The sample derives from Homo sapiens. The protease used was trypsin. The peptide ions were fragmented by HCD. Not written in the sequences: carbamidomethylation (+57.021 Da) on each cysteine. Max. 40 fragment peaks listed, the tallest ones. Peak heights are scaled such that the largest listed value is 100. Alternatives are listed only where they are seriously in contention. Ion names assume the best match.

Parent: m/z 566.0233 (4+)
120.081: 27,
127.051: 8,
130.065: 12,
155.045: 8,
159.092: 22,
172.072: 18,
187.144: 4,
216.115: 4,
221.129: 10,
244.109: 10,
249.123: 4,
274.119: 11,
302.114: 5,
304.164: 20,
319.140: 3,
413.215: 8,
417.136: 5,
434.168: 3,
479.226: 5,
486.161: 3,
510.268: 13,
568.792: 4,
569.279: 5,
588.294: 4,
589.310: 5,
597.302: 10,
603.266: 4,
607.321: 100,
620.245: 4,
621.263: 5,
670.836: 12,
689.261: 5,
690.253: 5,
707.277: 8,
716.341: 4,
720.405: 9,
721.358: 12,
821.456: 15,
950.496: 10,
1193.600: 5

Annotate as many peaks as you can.
imm(F): 120.081
b2-NH3: 155.045
imm(W): 159.092
b2: 172.072
GW-CO internal: 216.115
TF-CO internal: 221.129
GW internal: 244.109
TF internal: 249.123
WS internal: 274.119
b3-NH3: 302.114
y5++: 304.164
b3: 319.140
y3: 413.215
b4: 434.168
y4: 510.268
y9++: 568.792
y10-H2O++: 588.294
y5-H2O: 589.310
y10++: 597.302
y5: 607.321
b5: 620.245
y11++: 670.836
b6-NH3: 690.253
b6: 707.277
y6: 720.405
y12++: 721.358
y7: 821.456
y8: 950.496
y10: 1193.600

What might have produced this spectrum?
1. GNFDWSLTFGWETLPPHEK (very strong, 99%)

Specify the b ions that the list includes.
b2, b3, b4, b5 and b6.

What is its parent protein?
Polypeptide N-acetylgalactosaminyltransferase 6 (GALNT6, Q8NCL4), residues 321 to 339.

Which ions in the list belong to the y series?
y3, y4, y5, y6, y7, y8, y9, y10, y11 and y12.

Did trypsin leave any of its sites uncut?
No.